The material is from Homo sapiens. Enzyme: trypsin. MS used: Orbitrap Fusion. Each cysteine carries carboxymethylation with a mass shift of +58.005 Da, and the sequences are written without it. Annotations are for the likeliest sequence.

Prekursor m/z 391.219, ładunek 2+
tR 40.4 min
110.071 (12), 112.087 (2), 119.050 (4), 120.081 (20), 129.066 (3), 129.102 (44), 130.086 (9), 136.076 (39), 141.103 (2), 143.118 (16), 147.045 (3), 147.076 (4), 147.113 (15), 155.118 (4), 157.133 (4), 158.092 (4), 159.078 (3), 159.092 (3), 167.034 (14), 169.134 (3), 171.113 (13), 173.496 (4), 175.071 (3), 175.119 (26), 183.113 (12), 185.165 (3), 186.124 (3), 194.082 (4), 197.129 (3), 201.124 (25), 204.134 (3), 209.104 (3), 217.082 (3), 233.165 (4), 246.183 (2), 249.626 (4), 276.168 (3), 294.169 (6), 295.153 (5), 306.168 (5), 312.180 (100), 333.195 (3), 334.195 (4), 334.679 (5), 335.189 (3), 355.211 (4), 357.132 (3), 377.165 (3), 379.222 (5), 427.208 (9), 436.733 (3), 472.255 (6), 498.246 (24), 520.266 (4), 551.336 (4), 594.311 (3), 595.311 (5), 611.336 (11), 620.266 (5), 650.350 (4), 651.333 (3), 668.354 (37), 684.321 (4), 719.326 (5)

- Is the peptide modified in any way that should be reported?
  No, none.

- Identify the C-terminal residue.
  Arginine, R.

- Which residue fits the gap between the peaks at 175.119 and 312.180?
  Gap of 137.061 observed, consistent with residue mass 137.059 for histidine (H).

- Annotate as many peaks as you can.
  - y2, 312.18
- y6, 668.35
- y1, 175.12
- y4, 498.25
- a2, 143.12
- b2, 171.11
- immonium H, 110.07
- y5, 611.34
- y3, 427.21
- y2-18, 294.17
- y5^2, 306.17
- y6^2, 334.68
- y2-17, 295.15
- y4^2, 249.63
- y6-18, 650.35
- y1-17, 158.09
- y6-17, 651.33
- y5-17, 594.31
- immonium R-17, 112.09

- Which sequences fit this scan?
  LGLADHR 99%